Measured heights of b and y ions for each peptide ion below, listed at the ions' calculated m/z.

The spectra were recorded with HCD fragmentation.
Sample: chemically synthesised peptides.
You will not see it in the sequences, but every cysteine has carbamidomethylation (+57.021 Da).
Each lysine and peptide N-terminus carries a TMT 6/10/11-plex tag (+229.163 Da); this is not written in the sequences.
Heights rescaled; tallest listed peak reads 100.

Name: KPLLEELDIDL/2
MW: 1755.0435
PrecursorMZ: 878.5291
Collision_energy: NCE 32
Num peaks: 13
247.129 3 y2
520.349 8 b5++
584.871 23 b6++
587.428 12 b1
641.413 11 b7++
698.926 100 b8++
755.468 9 b9++
797.565 1 b3
812.982 23 b10++
910.649 1 b4
1039.692 1 b5
1168.734 2 b6
1396.845 3 b8

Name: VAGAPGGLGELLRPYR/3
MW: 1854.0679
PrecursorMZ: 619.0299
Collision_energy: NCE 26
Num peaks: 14
175.119 41 y1
296.172 6 y4++
329.239 49 b1
400.276 18 b2
409.256 53 y6++
435.235 28 y3
528.334 48 b4
710.927 50 b13++
728.407 35 y14++
739.430 28 b7
763.926 100 y15++
840.985 63 b15++
852.514 12 b8
1038.578 23 b10

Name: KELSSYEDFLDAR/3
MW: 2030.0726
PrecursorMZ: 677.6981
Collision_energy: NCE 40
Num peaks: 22
175.119 41 y1
246.156 100 y2
294.218 3 b1++
358.739 22 b2++
361.183 3 y3
415.281 7 b3++
458.797 10 b4++
474.267 2 y4
502.313 11 b5++
583.845 7 b6++
587.428 2 b1
621.336 15 y5
648.366 9 b7++
705.879 43 b8++
716.471 2 b2
736.362 4 y6
779.414 4 b9++
865.405 2 y7
893.469 2 b11++
916.587 1 b4
1115.500 2 y9
1202.532 2 y10